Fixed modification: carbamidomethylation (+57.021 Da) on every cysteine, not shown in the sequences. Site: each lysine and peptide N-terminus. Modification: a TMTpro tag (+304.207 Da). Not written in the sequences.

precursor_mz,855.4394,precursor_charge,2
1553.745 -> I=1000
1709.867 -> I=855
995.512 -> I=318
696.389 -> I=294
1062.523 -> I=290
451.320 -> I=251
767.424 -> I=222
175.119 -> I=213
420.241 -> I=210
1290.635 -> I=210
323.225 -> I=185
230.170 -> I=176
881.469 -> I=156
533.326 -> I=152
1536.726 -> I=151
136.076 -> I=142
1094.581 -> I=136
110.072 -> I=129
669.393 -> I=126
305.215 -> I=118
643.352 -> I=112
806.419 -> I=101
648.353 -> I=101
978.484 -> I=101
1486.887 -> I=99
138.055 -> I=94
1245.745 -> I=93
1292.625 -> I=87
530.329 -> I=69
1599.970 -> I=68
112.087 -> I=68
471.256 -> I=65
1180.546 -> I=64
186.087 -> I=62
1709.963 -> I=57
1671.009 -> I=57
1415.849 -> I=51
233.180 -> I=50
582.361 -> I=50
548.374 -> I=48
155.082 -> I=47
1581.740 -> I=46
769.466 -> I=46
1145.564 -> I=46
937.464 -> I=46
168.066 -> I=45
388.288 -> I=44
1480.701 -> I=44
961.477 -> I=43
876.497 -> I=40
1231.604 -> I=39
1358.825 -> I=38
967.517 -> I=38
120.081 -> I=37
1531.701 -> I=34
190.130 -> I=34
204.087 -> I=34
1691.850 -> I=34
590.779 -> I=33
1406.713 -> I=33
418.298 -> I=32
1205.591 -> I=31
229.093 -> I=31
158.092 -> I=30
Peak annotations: 175.12 is y1 +R | 530.33 is y4 +ILE | 961.48 is y8 | 1062.52 is y9 +T | 1290.64 is y11 +LN[Deamidated] | 420.24 is b1 +D | 533.33 is b2 +L | 648.35 is b3 +N[Deamidated] | 806.42 is b5 +TG | 937.46 is b6 +M | 1180.55 is b8 +NE | 1406.71 is b10 +IL | 158.09 is y1-NH3 | 1709.87 is precursor | 112.09 is imm R-NH3 | 305.22 is cleaved tag
Proposed sequence: DLN[Deamidated]TGMNEILER (high, 99%)
Mods: deamidation on N3
Elemental formula: C65[13C]7H121N17[15N]2O26S
Theoretical neutral mass: 1708.8626 Da
Precursor error: +0.9 ppm
Intensity explained: 34%
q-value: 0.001
Organism: Python bivittatus
Neutral mass: 1708.864 Da
Residues whose order the peaks leave open: N7-E8

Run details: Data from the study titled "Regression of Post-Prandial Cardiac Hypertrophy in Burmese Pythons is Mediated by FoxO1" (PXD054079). Species: Python bivittatus. Conditions of this sample: material: heart ventricle tissue; mixed: pooled feeding timepoints (TMT multiplex). The peptides result from digestion with trypsin. Instrument for these spectra: Q Exactive HF-X. The peak lists were processed by MaxQuant, which moves fragments of known charge to their 1+ m/z.